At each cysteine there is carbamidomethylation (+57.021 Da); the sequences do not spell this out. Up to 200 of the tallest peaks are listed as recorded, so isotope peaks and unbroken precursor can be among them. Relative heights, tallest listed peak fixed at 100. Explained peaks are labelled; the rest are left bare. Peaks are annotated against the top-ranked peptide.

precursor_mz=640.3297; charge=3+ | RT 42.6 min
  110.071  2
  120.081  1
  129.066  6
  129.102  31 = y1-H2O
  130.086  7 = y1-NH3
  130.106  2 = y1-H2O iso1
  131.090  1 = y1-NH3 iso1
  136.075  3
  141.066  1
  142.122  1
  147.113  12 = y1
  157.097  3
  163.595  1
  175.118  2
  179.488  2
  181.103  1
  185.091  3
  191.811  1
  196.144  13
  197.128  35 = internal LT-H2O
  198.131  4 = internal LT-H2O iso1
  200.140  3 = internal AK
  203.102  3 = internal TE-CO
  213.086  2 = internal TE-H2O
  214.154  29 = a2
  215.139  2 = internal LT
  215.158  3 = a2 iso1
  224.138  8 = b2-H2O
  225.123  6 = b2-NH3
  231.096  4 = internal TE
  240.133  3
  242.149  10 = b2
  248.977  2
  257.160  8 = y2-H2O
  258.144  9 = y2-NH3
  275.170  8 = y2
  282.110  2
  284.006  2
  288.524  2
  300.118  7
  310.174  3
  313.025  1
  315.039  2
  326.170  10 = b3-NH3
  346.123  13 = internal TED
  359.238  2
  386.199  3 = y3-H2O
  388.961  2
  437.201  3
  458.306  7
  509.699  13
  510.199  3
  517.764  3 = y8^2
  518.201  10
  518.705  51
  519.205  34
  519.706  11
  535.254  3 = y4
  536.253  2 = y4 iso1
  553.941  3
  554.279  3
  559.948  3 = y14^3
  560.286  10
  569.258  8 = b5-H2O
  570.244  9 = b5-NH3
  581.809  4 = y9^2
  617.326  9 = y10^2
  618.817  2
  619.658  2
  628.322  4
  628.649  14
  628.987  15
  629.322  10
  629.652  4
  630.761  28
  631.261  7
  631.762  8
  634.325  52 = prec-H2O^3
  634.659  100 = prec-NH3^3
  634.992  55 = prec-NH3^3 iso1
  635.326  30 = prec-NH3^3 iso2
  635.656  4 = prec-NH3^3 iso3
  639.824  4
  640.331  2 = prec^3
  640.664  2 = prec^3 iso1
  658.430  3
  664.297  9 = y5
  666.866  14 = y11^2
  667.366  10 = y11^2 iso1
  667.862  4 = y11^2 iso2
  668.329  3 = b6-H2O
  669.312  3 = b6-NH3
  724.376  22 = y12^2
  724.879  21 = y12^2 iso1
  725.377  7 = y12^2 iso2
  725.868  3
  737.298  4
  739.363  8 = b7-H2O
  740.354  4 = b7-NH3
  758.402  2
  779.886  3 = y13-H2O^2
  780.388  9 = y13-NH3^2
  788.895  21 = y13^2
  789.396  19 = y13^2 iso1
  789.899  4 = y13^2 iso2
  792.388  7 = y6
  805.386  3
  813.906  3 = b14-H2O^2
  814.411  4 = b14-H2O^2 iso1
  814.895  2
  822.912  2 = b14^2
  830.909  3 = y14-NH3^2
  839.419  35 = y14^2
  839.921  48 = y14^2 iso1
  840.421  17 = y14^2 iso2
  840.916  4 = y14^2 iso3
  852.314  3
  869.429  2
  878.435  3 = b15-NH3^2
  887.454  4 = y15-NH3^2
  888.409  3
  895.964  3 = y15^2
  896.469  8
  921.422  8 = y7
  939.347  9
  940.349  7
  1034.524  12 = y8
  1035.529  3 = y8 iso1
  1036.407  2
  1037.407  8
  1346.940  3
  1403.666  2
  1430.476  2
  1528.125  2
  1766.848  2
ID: QLTEDVAKLEKEMEQK (99%)
Modifications: none
Molecular formula: C81H139N21O30S
Theoretical neutral mass: 1917.9717 Da
Precursor error: -2.3 ppm
Explained intensity: 68%
Residues the ladder does not order: M13-E14

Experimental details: Sample origin: Homo sapiens. Digestion was done with trypsin. MS2 fragmentation method: HCD.